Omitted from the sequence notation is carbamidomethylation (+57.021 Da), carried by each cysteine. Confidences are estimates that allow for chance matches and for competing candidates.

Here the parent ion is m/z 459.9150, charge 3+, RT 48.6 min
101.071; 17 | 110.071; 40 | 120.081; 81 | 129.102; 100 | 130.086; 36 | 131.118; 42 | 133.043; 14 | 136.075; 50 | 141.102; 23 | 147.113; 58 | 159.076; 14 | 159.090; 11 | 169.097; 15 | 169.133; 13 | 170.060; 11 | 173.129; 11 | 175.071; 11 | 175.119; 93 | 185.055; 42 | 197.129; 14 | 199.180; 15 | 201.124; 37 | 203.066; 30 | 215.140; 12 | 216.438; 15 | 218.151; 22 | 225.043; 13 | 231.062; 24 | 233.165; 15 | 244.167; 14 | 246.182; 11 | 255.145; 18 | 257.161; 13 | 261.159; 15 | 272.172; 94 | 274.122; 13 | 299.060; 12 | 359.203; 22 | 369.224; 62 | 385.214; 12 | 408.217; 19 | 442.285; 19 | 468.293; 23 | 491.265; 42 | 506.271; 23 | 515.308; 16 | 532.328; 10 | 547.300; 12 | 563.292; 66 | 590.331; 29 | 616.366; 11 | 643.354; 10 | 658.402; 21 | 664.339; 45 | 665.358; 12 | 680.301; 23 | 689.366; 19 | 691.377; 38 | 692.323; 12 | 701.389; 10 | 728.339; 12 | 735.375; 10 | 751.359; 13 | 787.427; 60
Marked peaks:
m/z 175.119: y1+
m/z 272.172: y2+
m/z 359.203: y3+
m/z 506.271: y4+
m/z 563.292: y5+
m/z 664.339: y6+
m/z 735.375: y7+
m/z 643.354: b5+
m/z 255.145: y2-NH3+
m/z 169.133: b3-H2O++
m/z 689.366: precursor++
m/z 101.071: imm Q
m/z 120.081: imm F
m/z 133.043: imm C(cam)
Putative IDs:
1. KLICQATGFSPR: very high
Modified residues: only the fixed ones; Molecular formula: C60H100N18O17S; Monoisotopic mass: 1376.7235 Da; Mass error: -0.2 ppm; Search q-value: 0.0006; Peptide ends: one end was not made by the enzyme; Residues whose order the peaks leave open: K1-Q5

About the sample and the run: The sample analysed here came from Homo sapiens. Wound fluid proteins separated by gel; gel regions excised, reduced, alkylated, in-gel trypsin digested; retention time peptide standards spiked; nano-LC with trap column, 90 min gradient; Q Exactive HF data-dependent acquisition, label-free. Sample details: material: wound fluid; clinical group: fingertip amputation wound; treatment: silicone finger cap. The enzyme used for digestion was trypsin. MS/MS acquired on Q Exactive HF.